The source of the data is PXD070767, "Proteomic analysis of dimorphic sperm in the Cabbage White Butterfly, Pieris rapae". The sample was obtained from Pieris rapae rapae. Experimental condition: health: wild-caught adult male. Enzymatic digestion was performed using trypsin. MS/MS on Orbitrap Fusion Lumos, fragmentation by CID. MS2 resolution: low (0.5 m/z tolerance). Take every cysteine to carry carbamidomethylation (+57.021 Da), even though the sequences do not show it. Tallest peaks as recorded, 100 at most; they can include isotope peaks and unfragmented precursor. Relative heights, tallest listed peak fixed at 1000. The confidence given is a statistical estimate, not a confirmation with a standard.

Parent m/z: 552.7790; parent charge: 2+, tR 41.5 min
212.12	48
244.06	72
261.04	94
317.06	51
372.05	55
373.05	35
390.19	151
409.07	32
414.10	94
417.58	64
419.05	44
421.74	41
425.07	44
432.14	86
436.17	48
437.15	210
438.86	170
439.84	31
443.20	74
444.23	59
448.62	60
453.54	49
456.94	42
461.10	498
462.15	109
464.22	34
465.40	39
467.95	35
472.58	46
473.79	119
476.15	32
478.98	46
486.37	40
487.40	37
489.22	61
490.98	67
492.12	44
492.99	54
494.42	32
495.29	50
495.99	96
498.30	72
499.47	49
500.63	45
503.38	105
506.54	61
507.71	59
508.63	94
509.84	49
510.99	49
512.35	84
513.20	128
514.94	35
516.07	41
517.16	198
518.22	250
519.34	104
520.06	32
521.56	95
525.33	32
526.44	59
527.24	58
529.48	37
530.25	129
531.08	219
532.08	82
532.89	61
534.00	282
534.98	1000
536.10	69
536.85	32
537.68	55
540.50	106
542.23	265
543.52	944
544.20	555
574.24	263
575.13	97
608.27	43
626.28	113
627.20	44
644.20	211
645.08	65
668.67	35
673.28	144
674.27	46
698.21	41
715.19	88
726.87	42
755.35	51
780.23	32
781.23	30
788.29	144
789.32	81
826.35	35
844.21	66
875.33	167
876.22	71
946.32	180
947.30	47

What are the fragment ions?
261.04 [y2 +NK]; 390.19 [y3 +E]; 461.10 [y4 +A]; 574.24 [y5 +L]; 673.28 [y6 +V]; 788.29 [y7 +D]; 875.33 [y8 +S]; 946.32 [y9 +A]; 473.79 [y9(2+)]; 517.16 [y10(2+) +S]; 317.06 [b4]; 432.14 [b5 +D]; 531.08 [b6 +V]; 644.20 [b7 +L]; 715.19 [b8 +A]; 844.21 [b9 +E]; 244.06 [y2-NH3]; 372.05 [y3-H2O]; 414.10 [b5-H2O]; 513.20 [b6-H2O]; 626.28 [b7-H2O]; 826.35 [b9-H2O]; 543.52 [p-H2O(2+)]; 462.15 [y4 isotope]; 532.08 [b6 isotope]; 575.13 [y5 isotope]; 627.20 [b7-H2O isotope]; 645.08 [b7 isotope]; 674.27 [y6 isotope]; 789.32 [y7 isotope]; 876.22 [y8 isotope]; 947.30 [y9 isotope]

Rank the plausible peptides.
1. ASASDVLAENK - 99%

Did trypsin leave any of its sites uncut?
Missed sites: 0.